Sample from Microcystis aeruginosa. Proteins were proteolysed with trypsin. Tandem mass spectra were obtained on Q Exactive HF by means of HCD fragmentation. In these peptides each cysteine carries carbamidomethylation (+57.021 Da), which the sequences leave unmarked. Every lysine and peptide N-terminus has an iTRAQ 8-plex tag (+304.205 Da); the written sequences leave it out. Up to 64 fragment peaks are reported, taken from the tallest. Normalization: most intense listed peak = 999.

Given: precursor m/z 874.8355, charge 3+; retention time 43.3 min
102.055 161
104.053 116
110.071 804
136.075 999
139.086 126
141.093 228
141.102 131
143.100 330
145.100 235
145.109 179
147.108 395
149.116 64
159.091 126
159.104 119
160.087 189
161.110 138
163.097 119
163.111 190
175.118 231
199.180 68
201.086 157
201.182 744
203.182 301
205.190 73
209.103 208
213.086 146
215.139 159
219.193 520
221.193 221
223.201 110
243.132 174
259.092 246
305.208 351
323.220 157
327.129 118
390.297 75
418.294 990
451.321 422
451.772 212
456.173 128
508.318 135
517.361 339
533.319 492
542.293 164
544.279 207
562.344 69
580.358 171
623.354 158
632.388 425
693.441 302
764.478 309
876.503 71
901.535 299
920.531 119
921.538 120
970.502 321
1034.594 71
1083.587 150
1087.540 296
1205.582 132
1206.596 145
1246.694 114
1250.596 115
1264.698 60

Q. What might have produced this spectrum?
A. LVGTSGTIETLMTIHALEK
Confidence in the match: secure
Close rivals: none found

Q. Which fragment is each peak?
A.
- immonium E, 102.06
- immonium M, 104.05
- immonium H, 110.07
- cleaved tag, 305.21
- a(1), 390.30
- b(1), 418.29
- y(1), 451.32
- b(2), 517.36
- y(2)-H2O, 562.34
- y(2), 580.36
- y(3), 693.44
- y(4), 764.48
- y(5), 901.54
- b(7), 920.53
- b(7) 13C, 921.54

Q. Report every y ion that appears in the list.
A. y1, y2, y3, y4 and y5.

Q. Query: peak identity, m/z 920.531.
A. The annotation at m/z 920.531 is b(7), which stands for the first 7 residues (LVGTSGT), charge 1+.

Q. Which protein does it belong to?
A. Exopolyphosphatase (ppx, B0JYF8), residues 233 to 251.